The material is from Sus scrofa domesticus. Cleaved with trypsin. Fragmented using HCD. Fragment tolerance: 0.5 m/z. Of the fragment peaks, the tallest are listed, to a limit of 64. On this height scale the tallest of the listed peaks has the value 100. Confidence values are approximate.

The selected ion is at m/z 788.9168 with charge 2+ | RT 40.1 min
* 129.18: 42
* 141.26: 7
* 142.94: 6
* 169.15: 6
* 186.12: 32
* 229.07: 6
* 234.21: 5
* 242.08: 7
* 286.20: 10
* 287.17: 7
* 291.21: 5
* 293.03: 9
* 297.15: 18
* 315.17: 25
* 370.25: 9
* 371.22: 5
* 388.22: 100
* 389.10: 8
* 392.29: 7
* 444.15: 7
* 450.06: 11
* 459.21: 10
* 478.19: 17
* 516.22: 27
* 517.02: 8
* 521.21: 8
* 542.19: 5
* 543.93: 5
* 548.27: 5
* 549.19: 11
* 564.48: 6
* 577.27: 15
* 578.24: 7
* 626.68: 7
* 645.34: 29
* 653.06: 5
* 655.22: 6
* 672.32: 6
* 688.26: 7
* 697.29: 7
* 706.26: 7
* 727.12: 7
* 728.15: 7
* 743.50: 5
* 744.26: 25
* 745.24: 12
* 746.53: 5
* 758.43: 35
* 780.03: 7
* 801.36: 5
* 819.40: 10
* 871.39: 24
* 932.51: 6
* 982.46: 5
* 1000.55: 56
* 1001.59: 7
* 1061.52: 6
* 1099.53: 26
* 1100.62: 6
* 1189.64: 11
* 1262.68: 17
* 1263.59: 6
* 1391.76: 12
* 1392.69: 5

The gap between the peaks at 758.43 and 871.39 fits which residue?
The spacing of 112.96 matches leucine or isoleucine (L/I), whose residue mass is 113.08.

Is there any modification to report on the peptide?
No reportable modification.

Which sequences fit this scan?
GKEYVEILEGAPGSK - 99%

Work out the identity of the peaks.
y2 = 234.21 | y3 = 291.21 | y4 = 388.22 | y5 = 459.21 | y6 = 516.22 | y7 = 645.34 | y8 = 758.43 | y9 = 871.39 | y10 = 1000.55 | y11 = 1099.53 | y12 = 1262.68 | y13 = 1391.76 | b2 = 186.12 | b3 = 315.17 | b4 = 478.19 | b5 = 577.27 | b6 = 706.26 | b7 = 819.40 | b8 = 932.51 | b9 = 1061.52 | b11 = 1189.64 | b13++ = 672.32 | y1-H2O = 129.18 | y4-H2O = 370.25 | y10-H2O = 982.46 | b2-NH3 = 169.15 | b3-H2O = 297.15 | b6-H2O = 688.26 | b7-H2O = 801.36 | a5 = 549.19 | precursor-H2O++ = 780.03 | y4 isotope = 389.10 | y6 isotope = 517.02 | b5 isotope = 578.24 | y10 isotope = 1001.59 | y12 isotope = 1263.59 | y13 isotope = 1392.69